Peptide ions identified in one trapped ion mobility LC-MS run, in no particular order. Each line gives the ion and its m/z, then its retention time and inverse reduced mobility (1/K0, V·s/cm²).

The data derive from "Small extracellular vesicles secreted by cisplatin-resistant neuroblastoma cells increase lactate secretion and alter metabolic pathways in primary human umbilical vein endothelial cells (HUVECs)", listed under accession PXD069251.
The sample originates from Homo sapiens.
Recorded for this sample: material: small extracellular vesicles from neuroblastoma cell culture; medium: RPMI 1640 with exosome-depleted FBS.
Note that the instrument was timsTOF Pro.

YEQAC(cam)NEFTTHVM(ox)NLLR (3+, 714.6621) RT 36.2 min; 1/K0 = 0.896
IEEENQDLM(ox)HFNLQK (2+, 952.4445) RT 25.0 min; 1/K0 = 1.154
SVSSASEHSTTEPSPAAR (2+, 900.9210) RT 10.0 min; 1/K0 = 1.113
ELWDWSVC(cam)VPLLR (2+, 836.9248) RT 58.0 min; 1/K0 = 1.063
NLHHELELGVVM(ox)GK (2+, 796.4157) RT 20.9 min; 1/K0 = 1.058
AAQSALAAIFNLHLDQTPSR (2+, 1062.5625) RT 48.0 min; 1/K0 = 1.319
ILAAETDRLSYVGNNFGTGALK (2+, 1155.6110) RT 36.4 min; 1/K0 = 1.284
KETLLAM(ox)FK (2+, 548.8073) RT 23.7 min; 1/K0 = 0.883
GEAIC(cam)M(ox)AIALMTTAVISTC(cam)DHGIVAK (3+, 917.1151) RT 58.2 min; 1/K0 = 1.109
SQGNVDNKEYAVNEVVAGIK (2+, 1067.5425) RT 29.6 min; 1/K0 = 1.201
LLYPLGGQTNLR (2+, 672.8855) RT 34.6 min; 1/K0 = 0.973
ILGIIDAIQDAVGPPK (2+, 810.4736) RT 53.2 min; 1/K0 = 1.092
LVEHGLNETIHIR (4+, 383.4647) RT 21.0 min; 1/K0 = 0.748
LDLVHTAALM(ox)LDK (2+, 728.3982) RT 35.6 min; 1/K0 = 1.033
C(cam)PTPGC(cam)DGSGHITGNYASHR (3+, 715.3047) RT 12.1 min; 1/K0 = 0.940
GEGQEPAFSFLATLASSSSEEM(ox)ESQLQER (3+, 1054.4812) RT 54.0 min; 1/K0 = 1.069
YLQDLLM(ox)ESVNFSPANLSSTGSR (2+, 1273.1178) RT 50.5 min; 1/K0 = 1.297
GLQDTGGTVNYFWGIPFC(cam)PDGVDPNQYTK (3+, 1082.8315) RT 55.7 min; 1/K0 = 1.027
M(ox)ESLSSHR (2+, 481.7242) RT 8.9 min; 1/K0 = 0.807
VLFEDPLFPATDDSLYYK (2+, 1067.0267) RT 54.1 min; 1/K0 = 1.204
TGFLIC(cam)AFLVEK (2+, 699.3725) RT 52.5 min; 1/K0 = 0.995
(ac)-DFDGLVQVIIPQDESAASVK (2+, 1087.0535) RT 56.4 min; 1/K0 = 1.210
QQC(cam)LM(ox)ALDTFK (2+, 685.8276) RT 30.0 min; 1/K0 = 1.004
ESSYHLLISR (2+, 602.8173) RT 22.8 min; 1/K0 = 0.914
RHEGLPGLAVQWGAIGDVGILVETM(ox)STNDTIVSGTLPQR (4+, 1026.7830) RT 54.2 min; 1/K0 = 1.219
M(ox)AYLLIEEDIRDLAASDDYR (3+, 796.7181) RT 50.0 min; 1/K0 = 1.037